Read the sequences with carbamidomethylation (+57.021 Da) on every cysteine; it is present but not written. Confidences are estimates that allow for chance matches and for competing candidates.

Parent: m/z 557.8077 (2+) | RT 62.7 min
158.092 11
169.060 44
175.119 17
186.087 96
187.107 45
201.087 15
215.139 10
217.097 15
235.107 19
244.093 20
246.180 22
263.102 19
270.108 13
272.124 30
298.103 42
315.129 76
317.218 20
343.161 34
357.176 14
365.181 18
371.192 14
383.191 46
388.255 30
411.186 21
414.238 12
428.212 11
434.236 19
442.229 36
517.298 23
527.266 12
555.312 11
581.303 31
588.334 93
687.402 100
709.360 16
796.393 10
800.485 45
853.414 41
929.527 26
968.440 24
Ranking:
#1 ANELVAEAAVK (very strong, 99%)
PTMs: none; Formula: C48H83N13O17; Share of listed intensity explained: 66%; Backbone bonds with an ion: 8 of 10; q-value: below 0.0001; Residues the ladder does not order: A1-N2, V10-K11
Peaks accounted for: 158.092 is a(2) | 169.060 is b(2)-NH3 | 186.087 is b(2) | 201.087 is int AE | 244.093 is int NE | 246.180 is y(2) | 272.124 is int AEA | 298.103 is b(3)-NH3 | 315.129 is b(3) | 317.218 is y(3) | 343.161 is int AEAA | 357.176 is int NEL | 371.192 is int VAEA | 388.255 is y(4) | 411.186 is b(4)-NH3 | 428.212 is b(4) | 517.298 is y(5) | 588.334 is y(6) | 687.402 is y(7) | 800.485 is y(8) | 929.527 is y(9)

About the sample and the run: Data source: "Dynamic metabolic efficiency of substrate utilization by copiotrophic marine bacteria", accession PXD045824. Organisms in this study: Alteromonas macleodii and Ruegeria pomeroyi DSS-3. Sample conditions: strain: DSS-3; material: cells; medium: acetate. The proteins were cleaved with trypsin. The data come from Orbitrap Fusion.